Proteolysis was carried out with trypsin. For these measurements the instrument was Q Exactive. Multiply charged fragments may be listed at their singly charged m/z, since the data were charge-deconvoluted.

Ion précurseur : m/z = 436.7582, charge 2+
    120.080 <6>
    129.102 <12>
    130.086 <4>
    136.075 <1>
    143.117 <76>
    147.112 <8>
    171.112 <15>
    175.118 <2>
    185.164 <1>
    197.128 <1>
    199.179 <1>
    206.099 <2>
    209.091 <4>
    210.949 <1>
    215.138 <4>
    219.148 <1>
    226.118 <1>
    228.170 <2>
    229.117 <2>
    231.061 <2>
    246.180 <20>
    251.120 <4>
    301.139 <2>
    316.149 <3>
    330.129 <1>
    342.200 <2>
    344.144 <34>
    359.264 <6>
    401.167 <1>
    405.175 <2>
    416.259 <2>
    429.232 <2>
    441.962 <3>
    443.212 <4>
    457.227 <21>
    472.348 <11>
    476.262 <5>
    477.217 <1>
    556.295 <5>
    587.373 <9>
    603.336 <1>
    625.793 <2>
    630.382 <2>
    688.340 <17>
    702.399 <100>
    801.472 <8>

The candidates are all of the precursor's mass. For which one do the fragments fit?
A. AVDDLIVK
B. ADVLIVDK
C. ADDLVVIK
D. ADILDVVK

A; AVDDLIVK.

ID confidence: confident, 99%
Annotation: y1 (147.112), y2 (246.180), y3 (359.264), y4 (472.348), y5 (587.373), y6 (702.399), y7 (801.472), b2 (171.112), b4 (401.167), y1-H2O (129.102), y1-NH3 (130.086), y2-H2O (228.170), a2 (143.117), int DL (229.117), int DD (231.061), int VDD (330.129), int DLI (342.200), int DDL (344.144), int VDDL (443.212), int DDLI (457.227)